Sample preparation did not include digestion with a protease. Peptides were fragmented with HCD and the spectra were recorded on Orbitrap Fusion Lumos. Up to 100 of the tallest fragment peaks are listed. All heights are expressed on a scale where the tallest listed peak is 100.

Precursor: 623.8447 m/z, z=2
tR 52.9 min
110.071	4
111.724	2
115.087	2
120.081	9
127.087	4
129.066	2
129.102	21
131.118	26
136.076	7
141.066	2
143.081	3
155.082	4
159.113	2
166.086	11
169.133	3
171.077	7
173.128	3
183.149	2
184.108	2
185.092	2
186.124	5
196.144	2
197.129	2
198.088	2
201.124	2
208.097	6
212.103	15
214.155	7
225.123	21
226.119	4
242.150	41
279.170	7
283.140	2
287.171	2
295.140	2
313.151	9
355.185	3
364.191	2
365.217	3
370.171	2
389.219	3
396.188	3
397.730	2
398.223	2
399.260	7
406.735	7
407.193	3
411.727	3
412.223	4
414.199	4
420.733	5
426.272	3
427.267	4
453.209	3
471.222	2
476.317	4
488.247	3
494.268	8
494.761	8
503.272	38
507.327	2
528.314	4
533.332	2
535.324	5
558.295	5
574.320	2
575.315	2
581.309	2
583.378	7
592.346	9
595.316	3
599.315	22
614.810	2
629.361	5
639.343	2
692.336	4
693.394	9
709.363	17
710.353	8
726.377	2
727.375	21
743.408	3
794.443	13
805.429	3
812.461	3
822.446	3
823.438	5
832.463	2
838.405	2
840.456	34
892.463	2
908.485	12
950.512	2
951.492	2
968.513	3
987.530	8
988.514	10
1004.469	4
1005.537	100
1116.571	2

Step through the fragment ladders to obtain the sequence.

The precursor appears at m/z 623.8447 with charge 2+; its neutral mass is 1245.675 Da.

The y series goes from the C-terminus, and its starting value is water plus a proton (19.018):
y1 166.086: +147.068 = F
y2 279.170: +113.084 = L/I
y4 535.324: +256.154 = a gap that could be K + Q
y5 592.346: +57.022 = G
y6 693.394: +101.048 = T
y7 794.443: +101.049 = T
y8 908.485: +114.042 = N
y9 1005.537: +97.052 = P
Final y -> MH+: 241.15 = a gap that could be L/I + Q

Series: b; read from: N-terminus; start: a proton (1.007):
b2 242.150: +241.143 = a gap that could be L/I + Q
b ion 840.456: +598.306 = a gap, left open
b ion 968.513: +128.057 = Q
Difference between MH+ less water and the last b ion: 260.16 = a gap that could be F + L/I

Given the precursor mass, the b ion at 840.456 and the y ion at 535.324 break bonds that are 128.09 apart: K

What the steps support is <241.143>PNTTGKQLF; they leave the rest open. Leu and Ile weigh the same, so both are written L.

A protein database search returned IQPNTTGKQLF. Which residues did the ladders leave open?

241.143 = IQ (calculated 241.143)
Calculated mass 1245.672 Da; observed 1245.675 Da.

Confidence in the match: almost certain, 99%
Matched peaks:
120.081 → imm(F)
166.086 → y1
184.108 → internal PN-CO
186.124 → internal GK
212.103 → internal PN
214.155 → a2
225.123 → b2-NH3
226.119 → internal QP
242.150 → b2
279.170 → y2
287.171 → internal TGK
295.140 → internal PNT-H2O
313.151 → internal PNT
389.219 → y3-H2O
411.727 → b8-H2O++
412.223 → b8-NH3++
414.199 → internal PNTT
420.733 → b8++
427.267 → internal GKQL
471.222 → internal PNTTG
494.268 → y9-H2O++
494.761 → y9-NH3++
503.272 → y9++
535.324 → y4
558.295 → y10-H2O++
575.315 → y5-NH3
592.346 → y5
599.315 → internal PNTTGK
693.394 → y6
794.443 → y7
812.461 → a8
822.446 → b8-H2O
823.438 → b8-NH3
840.456 → b8
908.485 → y8
950.512 → b9-H2O
951.492 → b9-NH3
968.513 → b9
987.530 → y9-H2O
988.514 → y9-NH3
1005.537 → y9
1116.571 → y10-NH3